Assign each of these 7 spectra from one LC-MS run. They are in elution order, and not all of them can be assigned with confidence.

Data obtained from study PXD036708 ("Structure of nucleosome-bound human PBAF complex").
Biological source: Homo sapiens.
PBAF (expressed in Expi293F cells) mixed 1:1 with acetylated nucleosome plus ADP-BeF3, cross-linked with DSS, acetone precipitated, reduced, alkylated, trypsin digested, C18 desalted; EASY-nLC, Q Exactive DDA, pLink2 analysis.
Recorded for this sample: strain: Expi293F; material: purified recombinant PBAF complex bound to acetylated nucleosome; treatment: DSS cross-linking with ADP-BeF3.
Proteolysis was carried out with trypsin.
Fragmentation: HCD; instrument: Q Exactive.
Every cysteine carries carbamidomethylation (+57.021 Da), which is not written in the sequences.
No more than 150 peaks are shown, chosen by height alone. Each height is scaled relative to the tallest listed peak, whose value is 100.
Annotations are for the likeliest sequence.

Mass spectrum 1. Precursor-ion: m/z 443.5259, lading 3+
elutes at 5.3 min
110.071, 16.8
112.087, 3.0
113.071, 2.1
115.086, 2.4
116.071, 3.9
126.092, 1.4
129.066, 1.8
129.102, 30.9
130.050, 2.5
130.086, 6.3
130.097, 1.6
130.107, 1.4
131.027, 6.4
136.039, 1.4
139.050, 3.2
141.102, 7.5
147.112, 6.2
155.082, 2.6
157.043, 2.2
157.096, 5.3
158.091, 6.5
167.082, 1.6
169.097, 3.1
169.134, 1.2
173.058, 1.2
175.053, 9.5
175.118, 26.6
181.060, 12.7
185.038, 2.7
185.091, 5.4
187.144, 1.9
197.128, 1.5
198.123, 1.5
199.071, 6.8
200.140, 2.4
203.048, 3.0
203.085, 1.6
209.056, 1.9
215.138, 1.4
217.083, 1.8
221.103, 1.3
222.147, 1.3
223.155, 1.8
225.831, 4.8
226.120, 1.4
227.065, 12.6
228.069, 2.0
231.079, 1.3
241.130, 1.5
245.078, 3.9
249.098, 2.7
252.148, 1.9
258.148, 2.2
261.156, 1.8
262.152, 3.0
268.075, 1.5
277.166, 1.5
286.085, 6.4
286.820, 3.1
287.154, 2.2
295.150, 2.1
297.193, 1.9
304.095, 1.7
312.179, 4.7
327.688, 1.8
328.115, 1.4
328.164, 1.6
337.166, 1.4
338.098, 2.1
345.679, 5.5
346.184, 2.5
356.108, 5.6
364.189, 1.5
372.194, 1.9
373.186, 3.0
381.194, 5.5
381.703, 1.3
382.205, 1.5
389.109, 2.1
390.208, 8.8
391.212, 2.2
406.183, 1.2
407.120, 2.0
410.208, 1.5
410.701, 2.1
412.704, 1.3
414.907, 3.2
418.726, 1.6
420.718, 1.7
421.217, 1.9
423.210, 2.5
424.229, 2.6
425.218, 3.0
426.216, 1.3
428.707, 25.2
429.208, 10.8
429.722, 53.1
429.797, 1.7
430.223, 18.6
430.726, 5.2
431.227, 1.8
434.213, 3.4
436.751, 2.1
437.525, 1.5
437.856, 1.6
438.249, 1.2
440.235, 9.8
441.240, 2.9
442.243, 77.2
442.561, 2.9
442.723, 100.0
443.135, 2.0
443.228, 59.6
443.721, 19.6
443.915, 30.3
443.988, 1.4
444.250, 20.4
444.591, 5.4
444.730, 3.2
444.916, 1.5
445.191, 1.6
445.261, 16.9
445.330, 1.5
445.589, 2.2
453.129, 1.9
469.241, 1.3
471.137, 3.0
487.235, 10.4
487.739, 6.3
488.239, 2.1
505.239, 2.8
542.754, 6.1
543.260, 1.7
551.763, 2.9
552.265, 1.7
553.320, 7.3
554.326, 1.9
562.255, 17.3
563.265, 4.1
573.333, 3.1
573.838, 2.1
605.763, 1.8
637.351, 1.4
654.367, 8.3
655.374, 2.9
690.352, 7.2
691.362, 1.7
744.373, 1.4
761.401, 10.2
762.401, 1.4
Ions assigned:
175.118,y1
262.152,y2
390.208,y3
505.239,y4
562.255,y5
690.352,y6
345.679,y6++
381.194,y7++
429.722,y8++
487.235,y9++
551.763,y10++
227.065,b2
356.108,b3
471.137,b4
158.091,y1-NH3
372.194,y3-H2O
373.186,y3-NH3
337.166,y6-NH3++
744.373,y7-NH3
420.718,y8-H2O++
421.217,y8-NH3++
542.754,y10-H2O++
209.056,b2-H2O
338.098,b3-H2O
453.129,b4-H2O
199.071,a2
328.115,a3
437.525,precursor-H2O+++
437.856,precursor-NH3+++
141.102,int. PA-CO
169.097,int. PA
200.140,int. AK
217.083,int. DE-CO
245.078,int. DE
297.193,int. PAK
429.208,int. KGDQ
469.241,int. PAKGD
112.087,imm R-NH3
228.069,b2 M+1
391.212,y3 M+1
430.223,y8++ M+1
430.726,y8++ M+2
431.227,y8++ M+3
487.739,y9++ M+1
488.239,y9++ M+2
543.260,y10-H2O++ M+1
552.265,y10++ M+1
Best candidate: [Glu->pyro-Glu]-EDEDPAKGDQSR
ID confidence: 0.65

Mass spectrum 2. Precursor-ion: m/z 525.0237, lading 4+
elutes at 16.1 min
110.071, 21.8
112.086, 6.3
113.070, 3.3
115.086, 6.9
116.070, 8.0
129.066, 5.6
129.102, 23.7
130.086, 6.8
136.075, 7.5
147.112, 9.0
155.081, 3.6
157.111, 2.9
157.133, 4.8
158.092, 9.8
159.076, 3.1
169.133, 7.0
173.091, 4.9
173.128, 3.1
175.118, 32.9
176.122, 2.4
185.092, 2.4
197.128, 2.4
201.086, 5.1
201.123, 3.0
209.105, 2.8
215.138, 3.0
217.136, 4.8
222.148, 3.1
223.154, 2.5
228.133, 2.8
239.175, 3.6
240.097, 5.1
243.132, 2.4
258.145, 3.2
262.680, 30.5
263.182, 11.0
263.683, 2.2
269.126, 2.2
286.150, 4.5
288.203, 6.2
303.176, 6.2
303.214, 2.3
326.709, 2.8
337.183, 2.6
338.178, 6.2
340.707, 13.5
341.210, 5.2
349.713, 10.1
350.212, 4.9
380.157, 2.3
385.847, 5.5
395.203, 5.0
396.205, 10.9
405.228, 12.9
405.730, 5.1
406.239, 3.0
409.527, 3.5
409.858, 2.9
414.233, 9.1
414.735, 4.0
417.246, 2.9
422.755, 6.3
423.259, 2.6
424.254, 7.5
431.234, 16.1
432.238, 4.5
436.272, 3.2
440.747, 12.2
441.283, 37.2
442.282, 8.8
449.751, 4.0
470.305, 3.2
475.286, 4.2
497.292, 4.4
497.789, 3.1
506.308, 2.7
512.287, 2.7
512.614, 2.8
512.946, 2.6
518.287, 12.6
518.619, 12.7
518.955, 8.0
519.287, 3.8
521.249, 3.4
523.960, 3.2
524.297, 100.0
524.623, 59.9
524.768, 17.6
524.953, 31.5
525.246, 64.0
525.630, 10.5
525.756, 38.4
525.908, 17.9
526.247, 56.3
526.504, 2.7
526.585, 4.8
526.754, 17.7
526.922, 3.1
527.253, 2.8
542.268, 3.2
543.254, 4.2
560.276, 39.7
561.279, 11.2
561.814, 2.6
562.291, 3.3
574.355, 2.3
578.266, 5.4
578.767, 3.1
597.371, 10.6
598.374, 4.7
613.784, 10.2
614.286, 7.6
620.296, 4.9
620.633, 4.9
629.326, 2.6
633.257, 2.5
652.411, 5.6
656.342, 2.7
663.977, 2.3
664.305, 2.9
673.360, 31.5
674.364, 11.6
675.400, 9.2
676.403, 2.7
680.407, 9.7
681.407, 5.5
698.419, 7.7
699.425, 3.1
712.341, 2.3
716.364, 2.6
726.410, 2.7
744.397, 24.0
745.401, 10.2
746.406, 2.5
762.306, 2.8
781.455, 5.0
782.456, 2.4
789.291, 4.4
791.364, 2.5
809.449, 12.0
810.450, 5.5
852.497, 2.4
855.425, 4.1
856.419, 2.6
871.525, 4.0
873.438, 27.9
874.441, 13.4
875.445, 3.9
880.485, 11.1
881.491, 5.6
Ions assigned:
147.112,y1
475.286,y4
574.355,y5
675.400,y6
871.525,y8
436.272,y8++
185.092,b2
521.249,b9++
578.266,b10++
385.847,b10+++
613.784,b11++
409.527,b11+++
129.102,y1-H2O
130.086,y1-NH3
173.091,y3-NH3++
110.071,imm H
409.858,b11+++ M+1
578.767,b10++ M+1
614.286,b11++ M+1
676.403,y6 M+1
Best candidate: PSPHTHQQQNAPVTVIQSK
ID confidence: 0.90

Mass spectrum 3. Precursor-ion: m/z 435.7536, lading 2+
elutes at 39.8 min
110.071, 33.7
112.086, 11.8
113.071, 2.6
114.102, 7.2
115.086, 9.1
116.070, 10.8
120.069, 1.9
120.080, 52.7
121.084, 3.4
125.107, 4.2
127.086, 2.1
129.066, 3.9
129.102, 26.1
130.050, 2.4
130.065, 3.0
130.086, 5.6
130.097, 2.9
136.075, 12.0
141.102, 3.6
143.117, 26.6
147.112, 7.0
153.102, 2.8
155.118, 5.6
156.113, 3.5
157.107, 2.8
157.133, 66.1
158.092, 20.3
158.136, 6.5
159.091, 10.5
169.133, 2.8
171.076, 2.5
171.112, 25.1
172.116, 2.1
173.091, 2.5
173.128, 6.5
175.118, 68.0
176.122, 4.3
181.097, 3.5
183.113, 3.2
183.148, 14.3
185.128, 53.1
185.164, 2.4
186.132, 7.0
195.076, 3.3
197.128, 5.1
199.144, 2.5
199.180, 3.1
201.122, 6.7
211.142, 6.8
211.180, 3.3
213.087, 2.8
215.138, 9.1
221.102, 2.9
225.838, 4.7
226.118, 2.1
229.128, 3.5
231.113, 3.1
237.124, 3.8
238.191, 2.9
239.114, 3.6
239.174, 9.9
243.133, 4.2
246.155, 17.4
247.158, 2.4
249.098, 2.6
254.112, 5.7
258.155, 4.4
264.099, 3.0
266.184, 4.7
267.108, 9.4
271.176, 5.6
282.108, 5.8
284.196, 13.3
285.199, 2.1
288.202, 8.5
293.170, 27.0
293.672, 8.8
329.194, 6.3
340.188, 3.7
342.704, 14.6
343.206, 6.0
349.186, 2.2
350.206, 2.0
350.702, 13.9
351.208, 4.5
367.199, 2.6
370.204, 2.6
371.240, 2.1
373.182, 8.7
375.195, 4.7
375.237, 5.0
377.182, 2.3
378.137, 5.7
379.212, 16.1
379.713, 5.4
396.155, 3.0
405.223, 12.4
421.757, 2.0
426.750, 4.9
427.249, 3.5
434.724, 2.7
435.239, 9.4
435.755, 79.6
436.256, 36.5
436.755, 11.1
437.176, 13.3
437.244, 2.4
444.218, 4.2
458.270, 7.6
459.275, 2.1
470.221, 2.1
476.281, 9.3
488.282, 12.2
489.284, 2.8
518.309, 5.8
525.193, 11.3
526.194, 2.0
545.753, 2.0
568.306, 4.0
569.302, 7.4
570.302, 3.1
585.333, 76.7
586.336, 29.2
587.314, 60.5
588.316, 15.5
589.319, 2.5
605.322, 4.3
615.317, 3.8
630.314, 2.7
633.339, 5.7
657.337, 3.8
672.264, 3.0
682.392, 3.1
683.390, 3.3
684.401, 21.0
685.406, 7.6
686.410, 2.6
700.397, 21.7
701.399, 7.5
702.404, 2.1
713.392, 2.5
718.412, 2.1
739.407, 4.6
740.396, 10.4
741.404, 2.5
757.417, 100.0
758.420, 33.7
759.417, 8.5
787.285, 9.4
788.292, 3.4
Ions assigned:
175.118,y1
288.202,y2
375.237,y3
476.281,y4
587.314,y5
700.397,y6
350.702,y6++
757.417,y7
379.212,y7++
171.112,b2
284.196,b3
157.107,y1-H2O
158.092,y1-NH3
271.176,y2-NH3
458.270,y4-H2O
569.302,y5-H2O
682.392,y6-H2O
739.407,y7-H2O
740.396,y7-NH3
370.204,y7-H2O++
153.102,b2-H2O
266.184,b3-H2O
143.117,a2
426.750,precursor-H2O++
435.755,precursor++
112.086,imm R-NH3
172.116,b2 M+1
176.122,y1 M+1
285.199,b3 M+1
379.713,y7++ M+1
427.249,precursor-H2O++ M+1
436.256,precursor++ M+1
436.755,precursor++ M+2
459.275,y4-H2O M+1
570.302,y5-H2O M+1
588.316,y5 M+1
589.319,y5 M+2
701.399,y6 M+1
702.404,y6 M+2
741.404,y7-NH3 M+1
758.420,y7 M+1
759.417,y7 M+2
Best candidate: IGLE[Dehydrated]TSLR
ID confidence: 0.60
Other candidates: IGLET[Dehydrated]SLR (0.25)

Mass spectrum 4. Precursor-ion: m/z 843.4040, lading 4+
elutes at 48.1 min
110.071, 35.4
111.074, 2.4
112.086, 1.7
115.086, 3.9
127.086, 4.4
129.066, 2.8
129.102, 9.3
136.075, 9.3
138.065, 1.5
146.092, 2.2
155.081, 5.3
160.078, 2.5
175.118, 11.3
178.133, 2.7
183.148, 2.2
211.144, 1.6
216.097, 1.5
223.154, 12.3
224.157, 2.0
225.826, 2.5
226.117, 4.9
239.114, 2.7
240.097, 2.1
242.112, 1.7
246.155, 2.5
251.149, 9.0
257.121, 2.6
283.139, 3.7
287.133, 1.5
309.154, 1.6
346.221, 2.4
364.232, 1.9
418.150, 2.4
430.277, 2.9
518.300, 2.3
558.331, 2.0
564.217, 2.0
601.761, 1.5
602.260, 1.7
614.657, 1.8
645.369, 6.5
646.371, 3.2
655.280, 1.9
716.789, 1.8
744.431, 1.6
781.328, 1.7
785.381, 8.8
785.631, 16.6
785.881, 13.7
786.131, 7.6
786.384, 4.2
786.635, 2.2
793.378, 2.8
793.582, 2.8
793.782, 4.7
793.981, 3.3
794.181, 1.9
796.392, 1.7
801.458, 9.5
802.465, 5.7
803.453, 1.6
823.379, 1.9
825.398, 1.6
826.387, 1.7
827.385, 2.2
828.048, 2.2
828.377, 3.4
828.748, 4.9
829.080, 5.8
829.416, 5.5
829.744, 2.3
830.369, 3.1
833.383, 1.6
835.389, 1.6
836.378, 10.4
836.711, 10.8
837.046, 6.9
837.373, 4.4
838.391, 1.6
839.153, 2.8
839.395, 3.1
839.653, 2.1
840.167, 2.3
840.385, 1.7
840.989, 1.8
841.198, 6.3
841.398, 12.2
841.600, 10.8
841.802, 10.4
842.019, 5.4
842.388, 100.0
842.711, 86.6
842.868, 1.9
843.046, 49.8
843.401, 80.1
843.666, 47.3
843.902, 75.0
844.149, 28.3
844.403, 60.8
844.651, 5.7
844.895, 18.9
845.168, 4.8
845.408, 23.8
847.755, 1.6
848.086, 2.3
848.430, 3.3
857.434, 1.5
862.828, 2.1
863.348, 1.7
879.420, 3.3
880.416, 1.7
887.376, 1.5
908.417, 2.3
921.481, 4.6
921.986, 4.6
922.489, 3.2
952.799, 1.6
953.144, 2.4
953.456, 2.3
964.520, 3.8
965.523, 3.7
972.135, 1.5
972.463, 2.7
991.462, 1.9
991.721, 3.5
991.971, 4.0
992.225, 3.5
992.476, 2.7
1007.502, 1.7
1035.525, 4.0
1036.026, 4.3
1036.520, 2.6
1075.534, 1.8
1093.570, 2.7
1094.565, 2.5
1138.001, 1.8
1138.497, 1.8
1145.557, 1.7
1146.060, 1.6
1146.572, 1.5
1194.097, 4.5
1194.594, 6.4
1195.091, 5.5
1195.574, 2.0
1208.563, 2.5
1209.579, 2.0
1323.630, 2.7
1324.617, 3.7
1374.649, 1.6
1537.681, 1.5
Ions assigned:
518.300,y4
908.417,y8
1374.649,y13
921.481,y17++
614.657,y17+++
1035.525,y20++
1145.557,y22++
1194.097,y23++
796.392,y23+++
828.748,y24+++
847.755,y25+++
952.799,y28+++
785.381,y31++++
887.376,b9
129.102,y1-H2O
839.153,precursor-NH3++++
843.401,precursor++++
112.086,imm R-NH3
136.075,imm Y
785.631,y31++++ M+1
785.881,y31++++ M+2
786.131,y31++++ M+3
829.080,y24+++ M+1
829.416,y24+++ M+2
829.744,y24+++ M+3
848.086,y25+++ M+1
921.986,y17++ M+1
922.489,y17++ M+2
1036.026,y20++ M+1
1036.520,y20++ M+2
1146.060,y22++ M+1
1146.572,y22++ M+2
1194.594,y23++ M+1
1195.091,y23++ M+2
Best candidate: MTPQGPSMGPPGYGGNPSVR[Dimethyl]PGLAQSGMDQSRK
ID confidence: 0.35

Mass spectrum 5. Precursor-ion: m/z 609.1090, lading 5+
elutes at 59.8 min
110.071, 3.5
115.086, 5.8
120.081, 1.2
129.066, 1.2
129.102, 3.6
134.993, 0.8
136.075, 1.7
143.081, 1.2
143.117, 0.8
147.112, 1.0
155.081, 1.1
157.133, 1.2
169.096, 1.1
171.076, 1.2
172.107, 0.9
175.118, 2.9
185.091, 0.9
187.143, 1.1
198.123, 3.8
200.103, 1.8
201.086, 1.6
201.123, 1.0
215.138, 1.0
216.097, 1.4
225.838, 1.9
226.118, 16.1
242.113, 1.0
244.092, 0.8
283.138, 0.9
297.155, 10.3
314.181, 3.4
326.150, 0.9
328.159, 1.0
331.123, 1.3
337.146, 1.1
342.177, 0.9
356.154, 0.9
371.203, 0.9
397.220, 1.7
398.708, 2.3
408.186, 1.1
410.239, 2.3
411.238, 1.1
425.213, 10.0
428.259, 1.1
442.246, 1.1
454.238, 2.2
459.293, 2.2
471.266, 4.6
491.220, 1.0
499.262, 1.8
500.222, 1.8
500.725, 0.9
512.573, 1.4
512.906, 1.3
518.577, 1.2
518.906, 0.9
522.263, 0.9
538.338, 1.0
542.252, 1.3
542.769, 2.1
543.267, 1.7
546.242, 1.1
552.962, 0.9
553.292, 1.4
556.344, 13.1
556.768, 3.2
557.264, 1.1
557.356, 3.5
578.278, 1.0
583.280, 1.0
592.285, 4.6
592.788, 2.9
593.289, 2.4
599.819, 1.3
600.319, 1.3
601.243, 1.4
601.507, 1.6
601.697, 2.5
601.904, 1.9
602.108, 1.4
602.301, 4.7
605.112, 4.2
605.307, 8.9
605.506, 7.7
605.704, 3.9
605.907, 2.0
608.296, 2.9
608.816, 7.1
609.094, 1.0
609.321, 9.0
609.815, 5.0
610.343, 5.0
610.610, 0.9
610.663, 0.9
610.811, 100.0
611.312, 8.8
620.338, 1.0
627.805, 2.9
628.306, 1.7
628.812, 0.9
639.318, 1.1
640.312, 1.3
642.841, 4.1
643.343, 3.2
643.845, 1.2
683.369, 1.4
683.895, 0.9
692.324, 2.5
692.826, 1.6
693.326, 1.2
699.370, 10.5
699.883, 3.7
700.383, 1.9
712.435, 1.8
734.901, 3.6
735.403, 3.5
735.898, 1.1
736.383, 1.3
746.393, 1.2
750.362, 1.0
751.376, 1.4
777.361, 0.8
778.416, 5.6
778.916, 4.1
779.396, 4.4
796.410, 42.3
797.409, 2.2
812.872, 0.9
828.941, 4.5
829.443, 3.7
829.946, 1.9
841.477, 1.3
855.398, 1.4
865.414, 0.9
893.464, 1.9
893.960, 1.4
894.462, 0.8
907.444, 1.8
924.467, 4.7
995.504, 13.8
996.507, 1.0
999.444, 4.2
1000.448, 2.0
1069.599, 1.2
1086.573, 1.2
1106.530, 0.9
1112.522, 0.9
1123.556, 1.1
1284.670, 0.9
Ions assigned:
147.112,y1
459.293,y4
556.344,y5
712.435,y7
841.477,y8
1069.599,y10
1284.670,y12
642.841,y12++
734.901,y14++
778.416,y15++
828.941,y16++
552.962,y16+++
893.464,y17++
371.203,b3
499.262,b4
342.177,b6++
855.398,b8
999.444,b10
500.222,b10++
1112.522,b11
556.768,b11++
592.285,b12++
627.805,b13++
692.324,b14++
129.102,y1-H2O
538.338,y5-H2O
491.220,b10-H2O++
583.280,b12-H2O++
777.361,b16-H2O++
812.872,b17-H2O++
471.266,a4
605.112,precursor-H2O^5
605.307,precursor-NH3^5
500.725,b10++ M+1
553.292,y16+++ M+1
557.264,b11++ M+1
592.788,b12++ M+1
593.289,b12++ M+2
605.506,precursor-NH3^5 M+1
605.704,precursor-NH3^5 M+2
605.907,precursor-NH3^5 M+3
628.306,b13++ M+1
628.812,b13++ M+2
643.343,y12++ M+1
643.845,y12++ M+2
692.826,b14++ M+1
693.326,b14++ M+2
735.403,y14++ M+1
778.916,y15++ M+1
829.443,y16++ M+1
829.946,y16++ M+2
893.960,y17++ M+1
894.462,y17++ M+2
1000.448,b10 M+1
Best candidate: VDRQPSGDSGLAAETSAISQDLEGVPPSKK picked at isotope +2
ID confidence: 0.99

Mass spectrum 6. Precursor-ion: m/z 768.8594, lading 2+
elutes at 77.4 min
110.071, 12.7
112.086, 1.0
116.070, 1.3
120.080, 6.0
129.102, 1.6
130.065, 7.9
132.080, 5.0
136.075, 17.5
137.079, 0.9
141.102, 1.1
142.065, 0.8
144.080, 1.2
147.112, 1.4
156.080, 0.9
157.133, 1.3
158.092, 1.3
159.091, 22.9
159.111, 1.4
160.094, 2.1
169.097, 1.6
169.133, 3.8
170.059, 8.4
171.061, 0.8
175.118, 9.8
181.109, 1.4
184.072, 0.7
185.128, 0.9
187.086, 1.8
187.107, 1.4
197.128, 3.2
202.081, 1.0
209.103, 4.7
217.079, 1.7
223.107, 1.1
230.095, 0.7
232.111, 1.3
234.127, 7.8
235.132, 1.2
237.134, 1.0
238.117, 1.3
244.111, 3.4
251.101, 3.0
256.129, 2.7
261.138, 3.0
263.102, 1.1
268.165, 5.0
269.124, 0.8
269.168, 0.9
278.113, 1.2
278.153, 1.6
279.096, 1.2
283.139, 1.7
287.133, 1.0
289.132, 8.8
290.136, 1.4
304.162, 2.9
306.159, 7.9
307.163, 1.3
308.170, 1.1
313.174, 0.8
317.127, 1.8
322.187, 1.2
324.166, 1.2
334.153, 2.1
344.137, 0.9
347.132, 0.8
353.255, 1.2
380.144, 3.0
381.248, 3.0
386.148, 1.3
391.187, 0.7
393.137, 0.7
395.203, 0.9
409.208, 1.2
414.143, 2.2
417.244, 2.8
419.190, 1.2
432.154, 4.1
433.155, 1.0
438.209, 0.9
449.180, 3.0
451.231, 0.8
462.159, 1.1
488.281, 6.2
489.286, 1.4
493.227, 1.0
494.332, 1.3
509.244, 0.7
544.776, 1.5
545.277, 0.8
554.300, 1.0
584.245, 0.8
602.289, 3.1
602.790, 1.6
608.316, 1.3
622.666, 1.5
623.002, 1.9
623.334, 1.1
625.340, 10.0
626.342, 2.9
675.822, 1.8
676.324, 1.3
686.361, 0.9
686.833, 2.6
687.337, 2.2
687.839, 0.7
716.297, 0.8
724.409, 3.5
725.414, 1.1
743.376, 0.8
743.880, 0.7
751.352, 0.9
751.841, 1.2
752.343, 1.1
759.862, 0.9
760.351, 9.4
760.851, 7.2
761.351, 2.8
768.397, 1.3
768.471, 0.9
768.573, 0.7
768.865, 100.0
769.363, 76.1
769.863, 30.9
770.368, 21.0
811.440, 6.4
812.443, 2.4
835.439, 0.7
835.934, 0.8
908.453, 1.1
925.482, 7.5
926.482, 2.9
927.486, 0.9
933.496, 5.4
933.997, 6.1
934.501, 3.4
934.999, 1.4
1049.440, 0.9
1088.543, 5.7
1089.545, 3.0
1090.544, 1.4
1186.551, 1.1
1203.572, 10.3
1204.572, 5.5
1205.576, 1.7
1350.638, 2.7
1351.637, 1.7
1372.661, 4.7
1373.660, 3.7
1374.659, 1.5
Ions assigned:
175.118,y1
304.162,y2
417.244,y3
488.281,y4
625.340,y5
724.409,y6
811.440,y7
925.482,y8
1088.543,y9
544.776,y9++
1203.572,y10
602.289,y10++
1350.638,y11
675.822,y11++
334.153,b2
449.180,b3
1049.440,b8
158.092,y1-NH3
287.133,y2-NH3
608.316,y5-NH3
908.453,y8-NH3
1186.551,y10-NH3
306.159,a2
759.862,precursor-H2O++
760.351,precursor-NH3++
768.865,precursor++
157.133,int. AI-CO
159.111,int. SV-CO
169.097,int. SV-H2O
181.109,int. HA-CO
184.072,int. NS-H2O
185.128,int. AI
187.107,int. SV
202.081,int. NS
209.103,int. HA
237.134,int. VH
251.101,int. DY-CO
263.102,int. FD
278.113,int. YN
279.096,int. DY
308.170,int. VHA
322.187,int. HAI
324.166,int. SVH
393.137,int. DYN
395.203,int. SVHA
438.209,int. NSVH
451.231,int. HAIE
110.071,imm H
112.086,imm R-NH3
120.080,imm F
136.075,imm Y
159.091,imm W
137.079,imm Y M+1
160.094,imm W M+1
307.163,a2 M+1
489.286,y4 M+1
545.277,y9++ M+1
602.790,y10++ M+1
626.342,y5 M+1
676.324,y11++ M+1
725.414,y6 M+1
760.851,precursor-NH3++ M+1
761.351,precursor-NH3++ M+2
769.363,precursor++ M+1
769.863,precursor++ M+2
770.368,precursor++ M+3
812.443,y7 M+1
926.482,y8 M+1
927.486,y8 M+2
1089.545,y9 M+1
1090.544,y9 M+2
1204.572,y10 M+1
1205.576,y10 M+2
1351.637,y11 M+1
Best candidate: WFDYNSVHAIER
ID confidence: 0.99

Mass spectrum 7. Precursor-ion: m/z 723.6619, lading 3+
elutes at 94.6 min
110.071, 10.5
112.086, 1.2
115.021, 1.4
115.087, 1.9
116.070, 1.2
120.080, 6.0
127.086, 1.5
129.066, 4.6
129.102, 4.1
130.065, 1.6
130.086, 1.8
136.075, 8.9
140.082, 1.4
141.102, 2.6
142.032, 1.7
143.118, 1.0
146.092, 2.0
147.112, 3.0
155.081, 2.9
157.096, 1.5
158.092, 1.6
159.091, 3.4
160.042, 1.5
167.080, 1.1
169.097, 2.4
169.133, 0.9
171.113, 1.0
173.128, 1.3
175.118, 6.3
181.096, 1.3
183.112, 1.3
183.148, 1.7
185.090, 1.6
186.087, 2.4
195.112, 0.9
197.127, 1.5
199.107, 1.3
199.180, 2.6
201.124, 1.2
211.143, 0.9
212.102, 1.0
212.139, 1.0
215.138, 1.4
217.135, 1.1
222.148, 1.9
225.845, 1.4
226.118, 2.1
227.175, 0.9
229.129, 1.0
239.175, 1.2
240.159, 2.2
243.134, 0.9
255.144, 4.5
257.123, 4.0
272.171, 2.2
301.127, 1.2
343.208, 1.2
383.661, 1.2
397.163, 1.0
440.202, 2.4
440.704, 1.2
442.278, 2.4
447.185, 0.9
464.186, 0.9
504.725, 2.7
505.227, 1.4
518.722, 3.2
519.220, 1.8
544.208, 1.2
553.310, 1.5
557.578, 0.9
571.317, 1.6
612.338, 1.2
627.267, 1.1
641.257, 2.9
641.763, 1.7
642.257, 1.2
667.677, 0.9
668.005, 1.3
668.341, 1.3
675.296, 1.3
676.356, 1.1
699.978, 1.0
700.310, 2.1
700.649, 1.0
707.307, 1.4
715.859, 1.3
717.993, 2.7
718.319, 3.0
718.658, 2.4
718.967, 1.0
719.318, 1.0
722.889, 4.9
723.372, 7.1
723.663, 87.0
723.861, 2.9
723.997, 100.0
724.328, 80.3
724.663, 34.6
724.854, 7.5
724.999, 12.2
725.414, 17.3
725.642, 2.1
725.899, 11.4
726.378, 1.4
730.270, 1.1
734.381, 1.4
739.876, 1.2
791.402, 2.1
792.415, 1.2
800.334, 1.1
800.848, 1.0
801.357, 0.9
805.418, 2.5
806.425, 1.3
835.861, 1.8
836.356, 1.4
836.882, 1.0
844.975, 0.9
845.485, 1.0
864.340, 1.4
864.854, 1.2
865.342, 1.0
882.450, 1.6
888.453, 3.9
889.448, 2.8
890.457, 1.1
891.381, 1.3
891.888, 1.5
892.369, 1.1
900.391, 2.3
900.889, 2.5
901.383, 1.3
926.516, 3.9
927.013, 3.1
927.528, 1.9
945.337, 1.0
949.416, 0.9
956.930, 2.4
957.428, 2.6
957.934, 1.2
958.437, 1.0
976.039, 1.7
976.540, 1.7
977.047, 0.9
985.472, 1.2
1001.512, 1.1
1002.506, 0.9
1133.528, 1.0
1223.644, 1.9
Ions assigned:
175.118,y1
272.171,y2
343.208,y3
442.278,y4
571.317,y5
734.381,y6
791.402,y7
888.453,y8
1133.528,y10
707.307,y12++
835.861,y14++
900.391,y15++
956.930,y16++
699.978,y18+++
129.066,b2
257.123,b3
158.092,y1-NH3
255.144,y2-NH3
553.310,y5-H2O
985.472,y9-NH3
891.381,y15-H2O++
229.129,a3
717.993,precursor-NH3+++
723.663,precursor+++
447.185,int. PGYE
112.086,imm R-NH3
136.075,imm Y
159.091,imm W
700.310,y18+++ M+1
700.649,y18+++ M+2
723.997,precursor+++ M+1
724.328,precursor+++ M+2
724.663,precursor+++ M+3
836.356,y14++ M+1
891.888,y15-H2O++ M+1
900.889,y15++ M+1
901.383,y15++ M+2
957.428,y16++ M+1
957.934,y16++ M+2
958.437,y16++ M+3
Best candidate: AGQLEAWLEMNPGYEVAPR plus a calcium ion in place of two protons (+37.947 Da), site not determined
ID confidence: 0.90